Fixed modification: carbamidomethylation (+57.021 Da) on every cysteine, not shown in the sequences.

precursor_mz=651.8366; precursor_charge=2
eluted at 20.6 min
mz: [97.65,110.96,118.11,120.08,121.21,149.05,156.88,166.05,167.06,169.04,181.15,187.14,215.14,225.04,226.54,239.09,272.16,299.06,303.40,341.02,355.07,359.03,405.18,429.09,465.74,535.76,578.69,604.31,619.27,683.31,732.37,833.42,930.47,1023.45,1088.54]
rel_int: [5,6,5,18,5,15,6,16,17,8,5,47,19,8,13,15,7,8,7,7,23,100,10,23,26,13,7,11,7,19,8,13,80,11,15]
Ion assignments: y6 at 604.31; y7 +Q at 732.37; y8 +T at 833.42; y9(2+) +P at 465.74; y11 +GT at 1088.54; b2 +TL at 215.14; b3 +G at 272.16; b10 at 930.47; y11-H2O(2+) at 535.76; a2 at 187.14
Assignment: TLGTPTQSGSTPR, very high, 99%
Modified residues: none; Elemental formula: C53H91N17O21; Error: +0.8 ppm; Backbone bonds with an ion: 7 of 12; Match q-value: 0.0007; Source protein: Nucleoporin NUP35 (Nup35, Q8R4R6); Protein's organism: Mus musculus; Neutral mass: 1301.659 Da; Residues whose order the peaks leave open: T1-L2, S8-S10, T11-R13

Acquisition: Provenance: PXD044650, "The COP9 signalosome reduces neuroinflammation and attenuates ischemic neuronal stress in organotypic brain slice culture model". Organism: Mus musculus. Proteomics of BV2 mouse microglial cells treated with the NEDDylation-modifying drugs MLN4924 or CSN5i-3, compared with solvent control, to assess how CSN5 activity changes the microglial proteome. Cells were treated for 6 h under basal culture conditions. Sample conditions: strain: BV2; material: BV2 microglial cells lysate; time: 6 h. The protein sample was treated with trypsin for digestion. The measurements were made on Q Exactive HF.